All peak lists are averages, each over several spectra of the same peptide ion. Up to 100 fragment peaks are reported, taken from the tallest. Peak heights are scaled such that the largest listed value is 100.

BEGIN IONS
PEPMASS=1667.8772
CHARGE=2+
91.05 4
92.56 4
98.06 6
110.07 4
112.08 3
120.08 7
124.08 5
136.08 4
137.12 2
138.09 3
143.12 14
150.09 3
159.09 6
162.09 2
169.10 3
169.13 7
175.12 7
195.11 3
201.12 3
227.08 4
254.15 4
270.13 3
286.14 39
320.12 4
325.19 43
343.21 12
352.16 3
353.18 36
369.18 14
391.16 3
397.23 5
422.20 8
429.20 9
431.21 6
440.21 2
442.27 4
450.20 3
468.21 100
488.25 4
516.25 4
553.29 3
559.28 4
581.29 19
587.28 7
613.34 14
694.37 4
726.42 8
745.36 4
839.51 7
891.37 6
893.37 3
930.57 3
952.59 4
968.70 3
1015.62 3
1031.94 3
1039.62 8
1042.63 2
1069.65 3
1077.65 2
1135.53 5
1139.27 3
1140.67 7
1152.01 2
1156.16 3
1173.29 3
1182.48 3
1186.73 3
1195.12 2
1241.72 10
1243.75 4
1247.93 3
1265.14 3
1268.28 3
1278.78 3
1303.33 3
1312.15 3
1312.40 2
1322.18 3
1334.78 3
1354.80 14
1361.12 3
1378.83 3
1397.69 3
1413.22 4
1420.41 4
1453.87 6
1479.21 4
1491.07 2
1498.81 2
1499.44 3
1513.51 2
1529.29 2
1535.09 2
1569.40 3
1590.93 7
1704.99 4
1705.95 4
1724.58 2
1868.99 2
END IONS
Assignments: 175.12 [y1 +R], 343.21 [y3 +PA], 442.27 [y4 +V], 613.34 [y6 +GN], 726.42 [y7 +L], 839.51 [y8 +L], 952.59 [y9 +L], 1039.62 [y10 +S], 1140.67 [y11 +T], 1241.72 [y12 +T], 1354.80 [y13 +L], 1453.87 [y14 +V], 1590.93 [y15 +H], 1705.95 [y16 +D], 353.18 [b4], 468.21 [b5 +D], 581.29 [b6 +L], 694.37 [b7 +L], 450.20 [b5-18], 325.19 [a4], 440.21 [a5], 553.29 [a6], 169.10 [int. PA], 201.12 [int. SL], 254.15 [int. PVG], 286.14 [int. GID], 320.12 [int. GDF], 352.16 [int. DHV], 369.18 [int. PVGD], 391.16 [int. GDFA], 516.25 [int. PVGDF], 587.28 [int. PVGDFA], 110.07 [imm(H)], 120.08 [imm(F)], 136.08 [imm(Y)], 159.09 [imm(W)]
Top candidate: Q[Gln->pyro-Glu]AGIDLLPVGDFAWYDHVLTTSLLLGNVPAR, 0.99
Modifications: cyclisation to pyroglutamate on Q1
Theoretical neutral mass: 3333.7398 Da
Bonds covered: 18 of 30
Species: Escherichia coli

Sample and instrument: Sample origin: Escherichia coli. Fragmentation method: HCD.